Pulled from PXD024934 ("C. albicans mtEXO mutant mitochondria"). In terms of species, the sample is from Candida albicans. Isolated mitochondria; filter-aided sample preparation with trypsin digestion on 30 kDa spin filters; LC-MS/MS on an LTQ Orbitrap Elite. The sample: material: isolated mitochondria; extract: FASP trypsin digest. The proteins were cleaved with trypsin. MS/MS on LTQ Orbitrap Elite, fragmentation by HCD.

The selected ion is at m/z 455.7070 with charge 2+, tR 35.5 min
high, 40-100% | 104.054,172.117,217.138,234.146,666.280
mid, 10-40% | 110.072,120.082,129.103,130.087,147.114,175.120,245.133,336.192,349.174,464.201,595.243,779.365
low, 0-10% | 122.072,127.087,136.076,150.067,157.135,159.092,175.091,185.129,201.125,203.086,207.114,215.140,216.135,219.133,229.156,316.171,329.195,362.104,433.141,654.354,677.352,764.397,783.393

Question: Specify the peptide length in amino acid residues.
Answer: Residues: 8.

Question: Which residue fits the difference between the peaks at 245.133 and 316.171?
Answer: Gap of 71.038 observed, consistent with residue mass 71.037 for alanine (A).

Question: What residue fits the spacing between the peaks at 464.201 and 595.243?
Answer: The gap amounts to 131.042; the matching residue is methionine (M) at residue mass 131.040.

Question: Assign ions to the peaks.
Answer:
104.054 M immonium
129.103 y1-H2O
130.087 y1-NH3
147.114 y1
157.135 int(LA-CO)
175.091 int(AM-CO)
185.129 int(LA)
203.086 int(AM)
216.135 y2-H2O
217.138 a2
234.146 y2
245.133 b2
316.171 b3
349.174 y3
362.104 int(MDD)
433.141 int(AMDD)
464.201 y4
595.243 y5
666.280 y6
779.365 y7

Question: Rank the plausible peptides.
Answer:
1. MLAMDDSK (confidence 0.99)